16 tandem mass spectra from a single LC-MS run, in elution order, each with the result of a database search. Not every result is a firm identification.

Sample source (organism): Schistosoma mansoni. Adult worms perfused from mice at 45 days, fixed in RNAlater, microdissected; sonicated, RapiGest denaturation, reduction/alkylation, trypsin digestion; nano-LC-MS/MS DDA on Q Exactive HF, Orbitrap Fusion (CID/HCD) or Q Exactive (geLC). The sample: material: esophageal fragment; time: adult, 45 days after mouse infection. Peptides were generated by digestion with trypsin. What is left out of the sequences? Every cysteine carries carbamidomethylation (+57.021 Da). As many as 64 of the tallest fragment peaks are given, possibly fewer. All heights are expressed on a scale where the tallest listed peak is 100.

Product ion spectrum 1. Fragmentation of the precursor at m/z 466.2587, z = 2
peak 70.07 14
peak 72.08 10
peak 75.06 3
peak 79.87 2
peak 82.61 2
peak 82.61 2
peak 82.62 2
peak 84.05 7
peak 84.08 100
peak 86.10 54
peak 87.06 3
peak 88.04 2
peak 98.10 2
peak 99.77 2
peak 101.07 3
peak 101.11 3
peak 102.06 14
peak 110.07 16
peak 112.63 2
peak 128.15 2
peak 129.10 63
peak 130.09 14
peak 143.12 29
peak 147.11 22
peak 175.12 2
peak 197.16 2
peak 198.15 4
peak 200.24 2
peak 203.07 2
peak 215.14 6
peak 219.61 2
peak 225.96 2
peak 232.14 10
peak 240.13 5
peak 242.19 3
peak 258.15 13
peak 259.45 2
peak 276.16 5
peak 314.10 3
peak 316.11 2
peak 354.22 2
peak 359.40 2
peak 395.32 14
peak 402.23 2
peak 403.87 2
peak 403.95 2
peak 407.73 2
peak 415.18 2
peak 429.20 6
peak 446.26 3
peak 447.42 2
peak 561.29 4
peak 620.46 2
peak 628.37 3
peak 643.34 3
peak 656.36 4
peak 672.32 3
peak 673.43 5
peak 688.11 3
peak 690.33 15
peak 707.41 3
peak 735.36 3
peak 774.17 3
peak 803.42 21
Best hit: KLEDAVEK [0.99]
Bond coverage: 6 of 7
Order not fixed by the main ion series: A5-V6
Marked peaks: 84.08 is imm. K-NH3, 129.10 is y1-H2O, 86.10 is imm. L/I, 147.11 is y1, 803.42 is y7, 690.33 is y6, 102.06 is imm. E, 130.09 is y1-NH3, 258.15 is y2-H2O, 72.08 is imm. V, 84.05 is imm. E-H2O, 429.20 is int(LEDA), 276.16 is y2, 656.36 is b6, 561.29 is y5, 446.26 is y4, 628.37 is a6, 101.11 is a1, 242.19 is b2, 672.32 is y6-H2O, 415.18 is int(EDAV), 88.04 is imm. D, 316.11 is int(EDA)

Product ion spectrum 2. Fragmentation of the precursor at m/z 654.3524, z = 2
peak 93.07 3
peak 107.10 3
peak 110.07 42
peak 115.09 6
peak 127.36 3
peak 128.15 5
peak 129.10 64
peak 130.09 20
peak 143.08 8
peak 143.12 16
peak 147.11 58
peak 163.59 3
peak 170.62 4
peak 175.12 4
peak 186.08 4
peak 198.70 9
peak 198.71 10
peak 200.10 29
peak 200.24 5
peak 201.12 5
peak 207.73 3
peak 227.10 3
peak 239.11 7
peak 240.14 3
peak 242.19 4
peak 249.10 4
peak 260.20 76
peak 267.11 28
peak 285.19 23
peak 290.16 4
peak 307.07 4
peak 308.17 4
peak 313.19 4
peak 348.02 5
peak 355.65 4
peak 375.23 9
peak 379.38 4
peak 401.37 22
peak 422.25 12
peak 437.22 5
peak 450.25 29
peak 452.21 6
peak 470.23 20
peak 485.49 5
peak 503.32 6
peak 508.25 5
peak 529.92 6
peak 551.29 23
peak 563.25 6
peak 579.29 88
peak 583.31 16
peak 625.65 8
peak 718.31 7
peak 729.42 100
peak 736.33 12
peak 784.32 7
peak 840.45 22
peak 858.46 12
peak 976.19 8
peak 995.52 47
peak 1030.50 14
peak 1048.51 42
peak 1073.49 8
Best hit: AAGIHEPEKDIK [0.99]
Bond coverage: 9 of 11
Order not fixed by the main ion series: P7-E8
Marked peaks: 729.42 is y6, 579.29 is b6, 260.20 is y2, 129.10 is y1-H2O, 147.11 is y1, 995.52 is y8, 1048.51 is b10, 110.07 is imm. H, 450.25 is b5, 200.10 is b3, 267.11 is int(HE), 551.29 is a6, 285.19 is a4, 840.45 is y7-H2O, 470.23 is int(PEKD), 130.09 is y1-NH3, 583.31 is y10(2+), 1030.50 is b10-H2O, 422.25 is a5, 858.46 is y7, 375.23 is y3, 143.08 is b2, 239.11 is int(HE-CO), 503.32 is y4, 115.09 is a2, 437.22 is int(GIHE), 313.19 is b4, 308.17 is int(GIH), 242.19 is y2-H2O, 249.10 is int(HE-H2O), 227.10 is int(EP)

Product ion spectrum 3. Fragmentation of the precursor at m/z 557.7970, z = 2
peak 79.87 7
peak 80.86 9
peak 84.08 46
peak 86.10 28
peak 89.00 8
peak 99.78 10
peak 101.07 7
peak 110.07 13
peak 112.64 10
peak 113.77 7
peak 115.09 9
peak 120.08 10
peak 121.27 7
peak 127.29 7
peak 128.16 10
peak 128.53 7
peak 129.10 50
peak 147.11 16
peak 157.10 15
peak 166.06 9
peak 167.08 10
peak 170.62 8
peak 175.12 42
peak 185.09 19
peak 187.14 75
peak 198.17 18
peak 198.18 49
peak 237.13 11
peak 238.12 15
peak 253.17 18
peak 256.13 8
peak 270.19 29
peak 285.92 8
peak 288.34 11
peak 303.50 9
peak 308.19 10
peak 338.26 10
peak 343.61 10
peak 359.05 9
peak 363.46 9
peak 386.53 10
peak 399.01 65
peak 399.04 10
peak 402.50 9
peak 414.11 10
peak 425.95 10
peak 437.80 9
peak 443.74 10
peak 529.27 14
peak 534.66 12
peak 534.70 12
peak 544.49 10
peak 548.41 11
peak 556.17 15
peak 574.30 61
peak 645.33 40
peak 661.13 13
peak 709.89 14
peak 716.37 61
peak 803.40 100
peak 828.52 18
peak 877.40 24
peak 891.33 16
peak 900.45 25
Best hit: TLPSAAGGQNAK [0.99]
Bond coverage: 6 of 11
Order not fixed by the main ion series: T1-L2, G7-A11
Marked peaks: 803.40 is y9, 187.14 is a2, 716.37 is y8, 574.30 is y6, 129.10 is y1-H2O, 84.08 is imm. K-NH3, 645.33 is y7, 86.10 is imm. L/I, 900.45 is y10, 147.11 is y1, 238.12 is int(PSA-H2O), 256.13 is int(PSA), 101.07 is imm. Q

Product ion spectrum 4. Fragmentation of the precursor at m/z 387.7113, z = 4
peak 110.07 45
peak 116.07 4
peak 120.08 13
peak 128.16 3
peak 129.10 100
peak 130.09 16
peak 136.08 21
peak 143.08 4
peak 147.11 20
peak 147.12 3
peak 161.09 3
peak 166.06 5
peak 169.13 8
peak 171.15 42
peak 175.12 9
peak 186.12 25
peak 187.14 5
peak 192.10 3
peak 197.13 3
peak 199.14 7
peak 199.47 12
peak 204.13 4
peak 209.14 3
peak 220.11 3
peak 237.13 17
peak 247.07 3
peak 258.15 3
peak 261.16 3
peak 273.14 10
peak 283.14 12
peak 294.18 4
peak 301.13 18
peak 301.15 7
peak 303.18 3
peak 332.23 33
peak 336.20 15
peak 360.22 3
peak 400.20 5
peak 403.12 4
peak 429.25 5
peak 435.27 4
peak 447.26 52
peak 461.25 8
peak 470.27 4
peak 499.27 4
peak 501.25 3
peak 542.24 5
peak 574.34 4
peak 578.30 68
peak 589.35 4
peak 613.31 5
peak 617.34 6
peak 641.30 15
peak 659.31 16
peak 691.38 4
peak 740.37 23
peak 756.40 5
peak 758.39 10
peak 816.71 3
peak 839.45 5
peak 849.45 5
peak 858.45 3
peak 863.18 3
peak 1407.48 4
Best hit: VVVHYTGTLMDGKK [0.99]
Bond coverage: 9 of 13
Order not fixed by the main ion series: V3-H4, Y5-T6, G12-K13
Marked peaks: 129.10 is y1-H2O, 578.30 is y5, 447.26 is y4, 110.07 is imm. H, 171.15 is a2, 332.23 is y3, 186.12 is int(GK), 136.08 is imm. Y, 147.11 is y1, 301.13 is int(HY), 237.13 is int(VH), 130.09 is y1-NH3, 336.20 is int(VVH), 273.14 is int(HY-CO), 301.15 is int(DGK), 199.14 is b2, 400.20 is int(VHY), 429.25 is y4-H2O, 839.45 is b8-H2O, 756.40 is b7, 849.45 is y8, 435.27 is b4, 499.27 is int(VVHY), 691.38 is y6, 501.25 is int(VHYT), 209.14 is int(VH-CO), 247.07 is int(MD)

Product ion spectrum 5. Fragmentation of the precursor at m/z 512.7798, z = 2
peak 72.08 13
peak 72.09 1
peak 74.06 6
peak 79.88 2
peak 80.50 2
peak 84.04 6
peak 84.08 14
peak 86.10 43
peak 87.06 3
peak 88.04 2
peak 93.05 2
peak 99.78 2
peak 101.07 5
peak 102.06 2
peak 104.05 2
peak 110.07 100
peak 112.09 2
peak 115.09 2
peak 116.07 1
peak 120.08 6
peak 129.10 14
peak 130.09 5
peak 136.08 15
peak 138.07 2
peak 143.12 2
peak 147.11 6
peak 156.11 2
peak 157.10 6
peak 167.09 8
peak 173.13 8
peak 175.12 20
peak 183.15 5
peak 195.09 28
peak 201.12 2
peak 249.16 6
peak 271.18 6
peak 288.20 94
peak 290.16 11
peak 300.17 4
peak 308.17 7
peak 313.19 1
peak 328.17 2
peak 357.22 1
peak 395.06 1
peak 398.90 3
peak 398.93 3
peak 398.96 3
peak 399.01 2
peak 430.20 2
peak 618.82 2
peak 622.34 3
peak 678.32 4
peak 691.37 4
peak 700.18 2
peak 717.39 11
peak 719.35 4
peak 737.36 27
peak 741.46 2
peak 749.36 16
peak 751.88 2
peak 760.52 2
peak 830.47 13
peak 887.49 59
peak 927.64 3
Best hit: HGLSNLDIR [0.99]
Bond coverage: 6 of 8
Order not fixed by the main ion series: S4-L6
Marked peaks: 110.07 is imm. H, 288.20 is y2, 887.49 is y8, 86.10 is imm. L/I, 195.09 is b2, 737.36 is b7, 175.12 is y1, 830.47 is y7, 717.39 is y6, 290.16 is b3-H2O, 167.09 is a2, 173.13 is int(LS-CO), 308.17 is b3, 271.18 is y2-NH3, 719.35 is b7-H2O, 622.34 is b6, 87.06 is imm. N, 201.12 is int(LS), 112.09 is imm. R-NH3, 88.04 is imm. D

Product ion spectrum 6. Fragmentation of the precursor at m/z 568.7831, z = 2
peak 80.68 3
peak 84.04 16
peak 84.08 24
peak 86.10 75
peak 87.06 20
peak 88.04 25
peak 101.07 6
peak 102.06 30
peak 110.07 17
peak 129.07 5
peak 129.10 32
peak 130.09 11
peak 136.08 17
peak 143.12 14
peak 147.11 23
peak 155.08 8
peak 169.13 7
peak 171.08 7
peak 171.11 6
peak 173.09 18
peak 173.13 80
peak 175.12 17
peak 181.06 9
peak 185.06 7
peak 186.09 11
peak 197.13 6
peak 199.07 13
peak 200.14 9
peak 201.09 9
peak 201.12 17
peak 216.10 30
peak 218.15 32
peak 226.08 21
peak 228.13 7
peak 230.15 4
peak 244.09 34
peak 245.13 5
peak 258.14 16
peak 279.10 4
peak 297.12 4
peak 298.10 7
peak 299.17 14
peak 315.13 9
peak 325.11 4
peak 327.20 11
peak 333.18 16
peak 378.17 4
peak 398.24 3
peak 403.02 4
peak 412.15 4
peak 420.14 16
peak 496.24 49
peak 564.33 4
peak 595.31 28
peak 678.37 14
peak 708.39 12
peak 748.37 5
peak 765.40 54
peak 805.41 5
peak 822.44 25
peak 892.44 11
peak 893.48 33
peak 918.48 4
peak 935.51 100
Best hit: NEANLVYDAK [0.99]
Bond coverage: 8 of 9
Order not fixed by the main ion series: N1-E2
Marked peaks: 86.10 is imm. L/I, 496.24 is y4, 244.09 is b2, 893.48 is y8, 129.10 is y1-H2O, 218.15 is y2, 216.10 is a2, 102.06 is imm. E, 595.31 is y5, 822.44 is y7, 88.04 is imm. D, 84.08 is imm. K-NH3, 147.11 is y1, 226.08 is b2-H2O, 87.06 is a1, 173.09 is int(EA-CO), 201.12 is y2-NH3, 136.08 is imm. Y, 84.04 is imm. E-H2O, 333.18 is y3, 299.17 is int(ANL), 708.39 is y6, 327.20 is int(NLV), 186.09 is int(AN), 130.09 is y1-NH3, 200.14 is y2-H2O, 201.09 is int(EA), 315.13 is b3, 298.10 is b3-NH3, 228.13 is int(NL), 805.41 is y7-NH3, 297.12 is b3-H2O, 279.10 is int(YD), 378.17 is int(VYD), 412.15 is b4-NH3, 398.24 is int(ANLV)
Probably mixed in: SIGLSNFNKR/2 at m/z 568.32, with 175.12 is y1, 258.14 is b3, 564.33 is y4, 678.37 is y5, 765.40 is y6, 935.51 is y8

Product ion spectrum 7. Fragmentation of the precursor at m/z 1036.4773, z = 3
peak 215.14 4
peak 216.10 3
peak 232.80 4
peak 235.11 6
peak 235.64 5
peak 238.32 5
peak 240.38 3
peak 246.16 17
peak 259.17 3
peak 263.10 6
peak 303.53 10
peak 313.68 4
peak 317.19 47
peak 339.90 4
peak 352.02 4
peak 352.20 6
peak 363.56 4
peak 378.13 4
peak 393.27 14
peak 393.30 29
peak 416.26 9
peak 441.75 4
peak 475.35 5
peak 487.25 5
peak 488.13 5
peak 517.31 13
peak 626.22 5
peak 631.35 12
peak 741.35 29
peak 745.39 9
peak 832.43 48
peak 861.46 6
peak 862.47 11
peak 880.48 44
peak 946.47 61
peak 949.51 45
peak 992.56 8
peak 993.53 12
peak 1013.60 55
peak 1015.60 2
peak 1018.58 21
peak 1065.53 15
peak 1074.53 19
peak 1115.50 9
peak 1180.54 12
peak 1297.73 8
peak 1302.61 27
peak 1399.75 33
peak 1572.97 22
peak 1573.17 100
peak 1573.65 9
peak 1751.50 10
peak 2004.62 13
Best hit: TIHSTNSPNIDFDFDTNNQNSNNTVAAR [0.99]
Bond coverage: 14 of 27
Order not fixed by the main ion series: T1-I2, S4-S7, P8-I10, D11-T16, A27-R28
Marked peaks: 946.47 is y9, 832.43 is y8, 317.19 is y3, 741.35 is b7, 1302.61 is y12, 1074.53 is y10, 246.16 is y2, 1065.53 is b10, 517.31 is y5, 631.35 is y6, 416.26 is y4, 745.39 is y7, 352.20 is b3, 378.13 is int(DFD), 215.14 is b2

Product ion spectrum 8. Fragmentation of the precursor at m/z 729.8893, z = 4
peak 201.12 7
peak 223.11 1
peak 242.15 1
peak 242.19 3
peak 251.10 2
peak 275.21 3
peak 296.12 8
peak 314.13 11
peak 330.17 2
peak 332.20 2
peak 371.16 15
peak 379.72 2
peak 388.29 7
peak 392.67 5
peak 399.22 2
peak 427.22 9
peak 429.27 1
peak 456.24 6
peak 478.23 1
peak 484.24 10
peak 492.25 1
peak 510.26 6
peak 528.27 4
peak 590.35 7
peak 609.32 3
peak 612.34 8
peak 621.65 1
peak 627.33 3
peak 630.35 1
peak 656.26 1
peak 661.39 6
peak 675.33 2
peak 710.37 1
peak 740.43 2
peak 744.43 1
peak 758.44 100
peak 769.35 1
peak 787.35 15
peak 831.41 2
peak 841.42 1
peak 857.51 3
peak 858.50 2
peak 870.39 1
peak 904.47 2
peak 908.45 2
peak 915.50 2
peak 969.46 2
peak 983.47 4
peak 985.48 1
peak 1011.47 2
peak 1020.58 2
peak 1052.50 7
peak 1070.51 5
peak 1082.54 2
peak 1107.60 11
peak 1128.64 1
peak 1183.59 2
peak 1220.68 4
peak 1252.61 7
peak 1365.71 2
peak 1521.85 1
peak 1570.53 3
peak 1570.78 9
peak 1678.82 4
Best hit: SIPSELTVTTNDHSTLISYVPASDIKK [0.90]
Bond coverage: 12 of 26
Order not fixed by the main ion series: S1-I2, P3-L6, T7-H13, S14-L16, S23-D24
Marked peaks: 758.44 is y7, 371.16 is int(PASD), 314.13 is int(PSE), 1107.60 is y10, 484.24 is int(PASDI), 427.22 is int(IPSE), 612.34 is int(PASDIK), 296.12 is int(PSE-H2O), 388.29 is y3, 590.35 is y5, 201.12 is b2, 661.39 is y6, 1678.82 is b16-H2O, 1220.68 is y11, 528.27 is int(PSELT), 857.51 is y8, 242.19 is int(IK), 275.21 is y2, 609.32 is b6-H2O, 627.33 is b6, 1020.58 is y9, 740.43 is y7-H2O, 251.10 is int(SY), 379.72 is y7(2+), 330.17 is int(SEL), 1521.85 is y14, 223.11 is int(SY-CO), 710.37 is b7-H2O

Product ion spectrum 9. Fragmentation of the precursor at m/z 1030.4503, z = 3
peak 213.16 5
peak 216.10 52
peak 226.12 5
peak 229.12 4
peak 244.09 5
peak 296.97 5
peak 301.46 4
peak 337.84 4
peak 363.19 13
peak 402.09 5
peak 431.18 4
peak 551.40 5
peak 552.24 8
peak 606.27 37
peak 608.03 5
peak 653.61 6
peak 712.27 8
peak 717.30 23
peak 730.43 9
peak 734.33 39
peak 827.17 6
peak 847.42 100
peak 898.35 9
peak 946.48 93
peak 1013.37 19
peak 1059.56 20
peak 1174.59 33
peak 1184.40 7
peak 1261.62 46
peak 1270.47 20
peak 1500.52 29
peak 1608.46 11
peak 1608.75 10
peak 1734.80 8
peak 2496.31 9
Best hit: SQPTSEHCWDQEDDLSDIVLQNETDK [0.90]
Bond coverage: 9 of 25
Order not fixed by the main ion series: S1-Q2, P3-L15, N22-E23, T24-K26
Marked peaks: 847.42 is y7, 946.48 is y8, 216.10 is b2, 1261.62 is y11, 734.33 is y6, 606.27 is y5, 1174.59 is y10, 717.30 is y6-NH3, 1059.56 is y9, 363.19 is y3, 552.24 is int(PTSEH), 712.27 is int(PTSEHC), 244.09 is int(DQ), 226.12 is int(QP), 213.16 is int(IV), 431.18 is int(DDLS), 229.12 is int(DL)

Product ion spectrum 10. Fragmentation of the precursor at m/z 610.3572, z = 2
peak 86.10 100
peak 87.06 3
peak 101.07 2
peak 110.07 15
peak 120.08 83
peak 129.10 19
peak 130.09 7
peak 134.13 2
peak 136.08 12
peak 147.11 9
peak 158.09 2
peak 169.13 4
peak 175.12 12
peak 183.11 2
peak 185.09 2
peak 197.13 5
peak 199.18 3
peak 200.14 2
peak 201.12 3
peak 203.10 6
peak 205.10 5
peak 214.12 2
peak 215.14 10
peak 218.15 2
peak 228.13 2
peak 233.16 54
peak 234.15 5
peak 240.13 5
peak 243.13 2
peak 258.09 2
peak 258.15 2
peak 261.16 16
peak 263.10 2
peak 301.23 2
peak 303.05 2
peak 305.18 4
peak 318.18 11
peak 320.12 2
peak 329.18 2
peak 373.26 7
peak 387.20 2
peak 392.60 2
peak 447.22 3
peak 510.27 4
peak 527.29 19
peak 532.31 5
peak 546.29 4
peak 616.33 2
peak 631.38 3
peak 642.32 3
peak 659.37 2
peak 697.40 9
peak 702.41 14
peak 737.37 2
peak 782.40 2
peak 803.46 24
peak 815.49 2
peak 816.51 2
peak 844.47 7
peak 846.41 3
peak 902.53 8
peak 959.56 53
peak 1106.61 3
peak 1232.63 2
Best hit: LFGSLAVNLASK [0.99]
Bond coverage: 10 of 11
Order not fixed by the main ion series: N8-L9
Marked peaks: 86.10 is imm. L/I, 120.08 is imm. F, 233.16 is a2, 959.56 is y10, 129.10 is y1-H2O, 261.16 is b2, 702.41 is y7, 318.18 is b3, 147.11 is y1, 902.53 is y9, 130.09 is y1-NH3, 532.31 is y5, 205.10 is int(FG), 234.15 is y2, 240.13 is int(GSL-H2O), 305.18 is y3, 631.38 is y6, 201.12 is int(SL), 1106.61 is y11, 87.06 is imm. N, 329.18 is int(GSLA), 228.13 is int(NL), 214.12 is int(VN), 183.11 is int(SL-H2O), 815.49 is y8, 200.14 is int(NL-CO), 387.20 is b4-H2O, 258.15 is int(GSL)

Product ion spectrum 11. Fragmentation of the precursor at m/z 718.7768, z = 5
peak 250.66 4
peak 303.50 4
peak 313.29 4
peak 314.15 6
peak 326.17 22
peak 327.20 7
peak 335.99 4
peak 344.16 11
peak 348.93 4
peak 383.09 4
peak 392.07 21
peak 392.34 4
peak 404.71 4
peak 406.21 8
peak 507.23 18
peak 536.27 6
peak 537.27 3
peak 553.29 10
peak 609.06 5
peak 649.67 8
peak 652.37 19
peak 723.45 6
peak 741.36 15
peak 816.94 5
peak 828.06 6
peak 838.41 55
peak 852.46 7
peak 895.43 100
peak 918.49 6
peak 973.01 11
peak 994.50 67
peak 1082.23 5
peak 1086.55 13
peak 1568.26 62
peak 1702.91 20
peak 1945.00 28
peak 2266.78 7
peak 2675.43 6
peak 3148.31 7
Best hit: KSYPHVVRWYTTIANQPEVLNVVGPSTFCVK [0.90]
Bond coverage: 7 of 30
Order not fixed by the main ion series: K1-A14, N15-Q16, P17-V22, S26-F28, C29-K31
Marked peaks: 895.43 is y8, 994.50 is y9, 838.41 is y7, 1945.00 is b16, 326.17 is int(PEV), 1702.91 is b14, 652.37 is int(PEVLNV), 741.36 is y6, 973.01 is b16(2+), 406.21 is y3, 327.20 is int(VLN), 314.15 is int(ANQ)

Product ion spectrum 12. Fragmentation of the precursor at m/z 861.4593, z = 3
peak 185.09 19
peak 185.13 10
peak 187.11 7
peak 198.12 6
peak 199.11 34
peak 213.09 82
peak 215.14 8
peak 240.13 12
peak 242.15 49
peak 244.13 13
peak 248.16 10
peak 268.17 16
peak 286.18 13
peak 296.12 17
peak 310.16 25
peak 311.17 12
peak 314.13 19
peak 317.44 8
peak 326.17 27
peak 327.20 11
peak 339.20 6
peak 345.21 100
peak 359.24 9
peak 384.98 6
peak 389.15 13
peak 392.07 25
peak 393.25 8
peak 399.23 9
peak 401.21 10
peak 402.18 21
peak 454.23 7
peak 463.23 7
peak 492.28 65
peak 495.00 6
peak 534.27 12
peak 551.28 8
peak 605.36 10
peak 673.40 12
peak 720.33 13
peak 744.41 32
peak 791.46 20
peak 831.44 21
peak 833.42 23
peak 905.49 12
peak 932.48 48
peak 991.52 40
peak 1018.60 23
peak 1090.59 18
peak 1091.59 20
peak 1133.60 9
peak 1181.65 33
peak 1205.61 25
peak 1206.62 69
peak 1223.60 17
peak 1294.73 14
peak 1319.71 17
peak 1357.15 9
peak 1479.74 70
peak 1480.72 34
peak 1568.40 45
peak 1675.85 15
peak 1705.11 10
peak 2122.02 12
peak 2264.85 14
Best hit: AATPDLPAAVDHELYQVSVIFPTK [0.90]
Bond coverage: 10 of 23
Order not fixed by the main ion series: A1-T3, P4-V10, D11-E13, Q16-V17, S18-V19, T23-K24
Marked peaks: 345.21 is y3, 492.28 is y4, 242.15 is int(AAV), 1181.65 is y10, 326.17 is int(PDL), 1018.60 is y9, 791.46 is y7, 314.13 is int(TPD), 296.12 is int(TPD-H2O), 268.17 is int(VSV-H2O), 1675.85 is y14, 1294.73 is y11, 286.18 is int(VSV), 244.13 is b3, 240.13 is int(PAA), 327.20 is y3-H2O, 248.16 is y2, 605.36 is y5, 551.28 is b6-H2O, 454.23 is int(PAAVD), 339.20 is int(PAAV)

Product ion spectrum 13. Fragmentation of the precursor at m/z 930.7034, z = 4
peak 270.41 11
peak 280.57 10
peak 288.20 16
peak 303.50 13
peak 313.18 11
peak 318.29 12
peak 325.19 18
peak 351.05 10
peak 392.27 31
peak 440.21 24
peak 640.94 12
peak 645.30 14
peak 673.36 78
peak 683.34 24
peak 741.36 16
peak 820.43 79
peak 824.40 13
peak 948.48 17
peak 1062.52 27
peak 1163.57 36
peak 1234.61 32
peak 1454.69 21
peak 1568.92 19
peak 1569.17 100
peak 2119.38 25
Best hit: ANVCSLILDTPVPNIDSGVCSCIATNQFGQAELR [0.60]; alternatively something unlisted [0.40]
Marked peaks: 820.43 is y7, 673.36 is y6, 1163.57 is y10, 1234.61 is y11, 1062.52 is y9, 440.21 is int(PNID), 325.19 is int(PNI), 948.48 is y8, 288.20 is y2, 741.36 is b7-NH3, 645.30 is b6

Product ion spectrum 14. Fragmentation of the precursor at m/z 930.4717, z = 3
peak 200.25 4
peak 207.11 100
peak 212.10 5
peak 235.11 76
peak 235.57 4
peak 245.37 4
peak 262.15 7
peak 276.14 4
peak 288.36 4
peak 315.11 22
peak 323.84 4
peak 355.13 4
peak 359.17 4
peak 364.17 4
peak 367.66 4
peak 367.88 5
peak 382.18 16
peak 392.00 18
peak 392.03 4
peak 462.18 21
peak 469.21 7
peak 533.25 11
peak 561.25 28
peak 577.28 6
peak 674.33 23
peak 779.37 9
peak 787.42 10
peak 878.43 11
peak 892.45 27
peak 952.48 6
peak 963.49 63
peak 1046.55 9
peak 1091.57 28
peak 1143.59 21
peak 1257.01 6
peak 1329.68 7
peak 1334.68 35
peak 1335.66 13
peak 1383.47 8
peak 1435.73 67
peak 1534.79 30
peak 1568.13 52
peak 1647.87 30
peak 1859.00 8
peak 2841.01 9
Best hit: SFFSPGCFVIIVTGWKAGSGSTNTLR [0.90]
Bond coverage: 10 of 25
Order not fixed by the main ion series: S1-F2, P5-I10, G14-W15, G18-R26
Marked peaks: 207.11 is a2, 235.11 is b2, 1435.73 is y14, 963.49 is y10, 1334.68 is y13, 1534.79 is y15, 1647.87 is y16, 561.25 is int(PGCFV), 1091.57 is y11, 892.45 is y9, 674.33 is int(PGCFVI), 315.11 is int(PGC), 462.18 is int(PGCF), 382.18 is b3, 469.21 is b4, 364.17 is b3-H2O

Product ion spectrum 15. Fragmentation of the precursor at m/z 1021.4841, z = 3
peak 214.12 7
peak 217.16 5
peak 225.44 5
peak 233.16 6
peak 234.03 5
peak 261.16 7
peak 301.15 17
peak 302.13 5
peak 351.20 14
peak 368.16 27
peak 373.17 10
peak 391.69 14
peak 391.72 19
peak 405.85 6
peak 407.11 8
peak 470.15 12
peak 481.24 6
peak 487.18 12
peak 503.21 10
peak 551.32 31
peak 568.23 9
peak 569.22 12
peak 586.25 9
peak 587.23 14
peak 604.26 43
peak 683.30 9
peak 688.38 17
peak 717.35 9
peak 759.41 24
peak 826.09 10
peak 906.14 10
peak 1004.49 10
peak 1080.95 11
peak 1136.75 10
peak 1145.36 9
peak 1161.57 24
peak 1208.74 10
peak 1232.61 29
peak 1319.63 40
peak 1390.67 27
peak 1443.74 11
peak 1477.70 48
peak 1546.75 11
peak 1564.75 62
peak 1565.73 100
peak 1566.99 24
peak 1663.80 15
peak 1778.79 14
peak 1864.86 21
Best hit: TSDSNVIFYGLSDVSSASACEIAHSLGFK [0.90]
Bond coverage: 13 of 28
Order not fixed by the main ion series: T1-V6, F8-D13, C20-I22, S25-L26, G27-K29
Marked peaks: 1564.75 is y15, 1477.70 is y14, 604.26 is b6, 1319.63 is y12, 551.32 is y5, 1232.61 is y11, 368.16 is int(FYG), 1390.67 is y13, 1161.57 is y10, 759.41 is y7, 688.38 is y6, 301.15 is int(SNV), 1663.80 is y16, 587.23 is b6-NH3, 351.20 is y3, 487.18 is b5-H2O, 1546.75 is y15-H2O, 373.17 is int(GLSD), 717.35 is b7, 586.25 is b6-H2O, 214.12 is int(NV), 261.16 is int(IF), 481.24 is int(IFYG), 233.16 is int(IF-CO), 302.13 is int(SDV)

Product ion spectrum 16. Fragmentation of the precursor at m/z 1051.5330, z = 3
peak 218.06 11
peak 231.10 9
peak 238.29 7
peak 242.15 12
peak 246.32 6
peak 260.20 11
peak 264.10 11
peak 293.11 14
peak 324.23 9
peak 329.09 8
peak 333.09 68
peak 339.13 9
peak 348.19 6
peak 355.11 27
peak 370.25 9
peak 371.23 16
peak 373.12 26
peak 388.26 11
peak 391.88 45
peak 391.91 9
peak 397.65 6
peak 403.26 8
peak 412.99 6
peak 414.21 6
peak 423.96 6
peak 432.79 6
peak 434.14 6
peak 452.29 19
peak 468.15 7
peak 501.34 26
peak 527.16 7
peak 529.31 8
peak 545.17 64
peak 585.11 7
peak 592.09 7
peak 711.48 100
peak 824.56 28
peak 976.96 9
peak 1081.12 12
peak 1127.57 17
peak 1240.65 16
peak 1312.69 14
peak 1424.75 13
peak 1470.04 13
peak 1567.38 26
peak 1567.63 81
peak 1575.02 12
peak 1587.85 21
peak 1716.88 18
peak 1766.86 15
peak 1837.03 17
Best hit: ETCGDYEYALLSLVQAERDDIPILQLK [0.60]; alternatively something unlisted [0.40]
Marked peaks: 711.48 is y6, 333.09 is int(CGD), 545.17 is b5-H2O, 824.56 is y7, 373.12 is b3-H2O, 501.34 is y4, 452.29 is int(PILQ), 371.23 is y3-NH3, 388.26 is y3, 260.20 is y2, 324.23 is int(IPI), 231.10 is b2, 370.25 is y3-H2O, 348.19 is int(YAL), 434.14 is int(TCGD)